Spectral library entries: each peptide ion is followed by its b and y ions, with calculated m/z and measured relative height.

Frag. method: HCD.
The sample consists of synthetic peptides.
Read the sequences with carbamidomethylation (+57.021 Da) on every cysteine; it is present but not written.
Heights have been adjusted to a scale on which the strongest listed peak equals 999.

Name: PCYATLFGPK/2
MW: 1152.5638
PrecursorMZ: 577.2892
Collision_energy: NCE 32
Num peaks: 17
147.1128 28 y1
244.1656 150 y2
258.0907 696 b2
301.1870 346 y3
421.1540 113 b3
448.2554 269 y4
492.1911 47 b4
528.7628 83 y9 2+
561.3395 105 y5
593.2388 22 b5
662.3872 229 y6
706.3229 22 b6
733.4243 469 y7
853.3913 12 b7
896.4876 999 y8
910.4128 7 b8
1056.5183 747 y9

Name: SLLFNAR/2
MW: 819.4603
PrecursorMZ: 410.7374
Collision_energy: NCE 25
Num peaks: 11
175.1190 17 y1
201.1234 355 b2
246.1561 13 y2
254.1373 2 y4 2+
310.6794 106 y5 2+
314.2074 51 b3
360.1990 135 y3
367.2214 13 y6 2+
507.2674 554 y4
620.3515 999 y5
733.4355 10 y6

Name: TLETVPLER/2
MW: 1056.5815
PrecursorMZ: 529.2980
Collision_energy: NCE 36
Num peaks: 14
175.1190 257 y1
215.1390 488 b2
257.6528 113 y4 2+
304.1616 39 y2
307.1870 4 y5 2+
344.1816 83 b3
417.2456 41 y3
445.2293 30 b4
514.2984 999 y4
613.3668 192 y5
641.3505 1 b6
714.4145 553 y6
843.4570 941 y7
956.5411 22 y8